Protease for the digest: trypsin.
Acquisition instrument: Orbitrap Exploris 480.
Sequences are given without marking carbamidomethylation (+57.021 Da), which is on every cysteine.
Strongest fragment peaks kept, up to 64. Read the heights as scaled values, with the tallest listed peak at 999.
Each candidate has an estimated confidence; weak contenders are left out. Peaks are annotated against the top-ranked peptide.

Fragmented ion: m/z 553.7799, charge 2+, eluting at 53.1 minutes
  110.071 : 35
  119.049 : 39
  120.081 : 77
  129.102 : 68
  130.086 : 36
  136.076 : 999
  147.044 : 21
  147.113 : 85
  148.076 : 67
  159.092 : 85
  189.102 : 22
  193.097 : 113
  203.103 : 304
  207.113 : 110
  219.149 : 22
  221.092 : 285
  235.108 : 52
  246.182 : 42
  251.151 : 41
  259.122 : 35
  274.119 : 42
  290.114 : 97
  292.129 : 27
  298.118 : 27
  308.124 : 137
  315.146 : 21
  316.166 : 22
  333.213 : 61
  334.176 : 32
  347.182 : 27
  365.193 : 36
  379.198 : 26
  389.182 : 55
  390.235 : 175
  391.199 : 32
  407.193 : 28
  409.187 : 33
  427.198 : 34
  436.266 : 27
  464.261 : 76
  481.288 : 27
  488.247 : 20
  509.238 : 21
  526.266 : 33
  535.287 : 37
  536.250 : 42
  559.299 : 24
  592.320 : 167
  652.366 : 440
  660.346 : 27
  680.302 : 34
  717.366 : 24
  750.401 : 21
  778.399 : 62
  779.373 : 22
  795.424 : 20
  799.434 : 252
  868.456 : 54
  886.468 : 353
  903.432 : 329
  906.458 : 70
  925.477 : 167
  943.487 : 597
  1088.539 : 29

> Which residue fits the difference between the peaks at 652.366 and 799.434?
Here the gap is 147.068, a match for phenylalanine (F) with its residue mass of 147.068.

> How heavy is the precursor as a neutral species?
It comes to 1105.545 Da, via (m/z − 1.00728) × 2.

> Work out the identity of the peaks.
y1 +K 147.11
y2 +V 246.18
y3 +S 333.21
y4 +G 390.24
y6 +VY 652.37
y7 +F 799.43
y8 +S 886.47
y9 +G 943.49
b2 +YG 221.09
b3 +S 308.12
y1-H2O 129.10
y1-NH3 130.09
y5-H2O 535.29
y8-H2O 868.46
y9-H2O 925.48
b3-H2O 290.11
b5-H2O 536.25
a2 193.10
internal-SF-CO 207.11
internal-SF 235.11
internal-GSF-H2O 274.12
internal-GSF 292.13
internal-SFV-H2O 316.17
internal-SFV 334.18
internal-GSFV 391.20
internal-VYGS 407.19
immonium F 120.08
immonium Y 136.08

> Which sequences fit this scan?
YGSFVYGSVK, probability 99%

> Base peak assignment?
m/z 136.076 is due to immonium Y, that is, the immonium ion of tyrosine.

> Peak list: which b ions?
b2 and b3.